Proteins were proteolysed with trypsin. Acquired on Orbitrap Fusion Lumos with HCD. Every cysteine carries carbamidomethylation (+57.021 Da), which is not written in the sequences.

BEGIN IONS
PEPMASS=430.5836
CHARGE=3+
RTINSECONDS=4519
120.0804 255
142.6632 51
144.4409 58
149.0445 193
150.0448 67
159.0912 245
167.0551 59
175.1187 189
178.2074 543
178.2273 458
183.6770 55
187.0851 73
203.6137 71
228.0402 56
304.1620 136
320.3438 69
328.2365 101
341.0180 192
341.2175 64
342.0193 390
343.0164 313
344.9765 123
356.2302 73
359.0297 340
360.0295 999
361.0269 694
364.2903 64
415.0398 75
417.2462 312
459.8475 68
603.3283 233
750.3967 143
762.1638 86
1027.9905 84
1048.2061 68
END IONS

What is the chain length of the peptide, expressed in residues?
Number of residues: 9.

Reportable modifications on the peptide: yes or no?
Yes, the peptide is modified: a diglycine remnant of ubiquitin on K1.

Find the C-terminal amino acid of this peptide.
It is arginine (R).

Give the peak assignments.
{"imm F": 120.0804, "imm W": 159.0912, "y1+": 175.1187, "y2+": 304.1620, "a2+": 328.2365, "b2+": 356.2302, "y3+": 417.2462, "y4+": 603.3283, "y5+": 750.3967}

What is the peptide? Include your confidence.
K(gg)LIAFWLER, high